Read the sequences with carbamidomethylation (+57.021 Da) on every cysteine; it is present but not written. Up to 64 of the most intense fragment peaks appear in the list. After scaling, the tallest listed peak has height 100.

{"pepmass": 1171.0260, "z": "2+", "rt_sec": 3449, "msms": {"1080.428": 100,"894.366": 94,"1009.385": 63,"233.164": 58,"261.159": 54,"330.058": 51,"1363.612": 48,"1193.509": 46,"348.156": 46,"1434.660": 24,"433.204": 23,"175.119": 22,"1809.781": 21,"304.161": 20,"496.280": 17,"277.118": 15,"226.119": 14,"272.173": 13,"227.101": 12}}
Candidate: LFEAASQCAGLLADCTAEEER (99%)
Mods: only the fixed ones
Error: +0.5 ppm
Cleavages seen: 11 of 20
Observed mass: 2340.037 Da
Stretches of unproven order: L1-F2, E3-A5, S6-C8, G10-L11, C15-E18
Fragment annotation: 1080.428 y(9), 894.366 y(7), 1009.385 y(8), 233.164 a(2), 261.159 b(2), 1363.612 y(12), 1193.509 y(10), 348.156 int(FEA), 1434.660 y(13), 433.204 y(3), 175.119 y(1), 1809.781 y(16), 304.161 y(2), 277.118 int(FE)

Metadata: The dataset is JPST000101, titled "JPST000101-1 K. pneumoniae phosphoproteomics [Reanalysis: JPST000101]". Sample origin: Klebsiella pneumoniae. Sample conditions: extract: phosphopeptide enrichment. The peptides result from digestion with trypsin. Measured on TripleTOF 5600.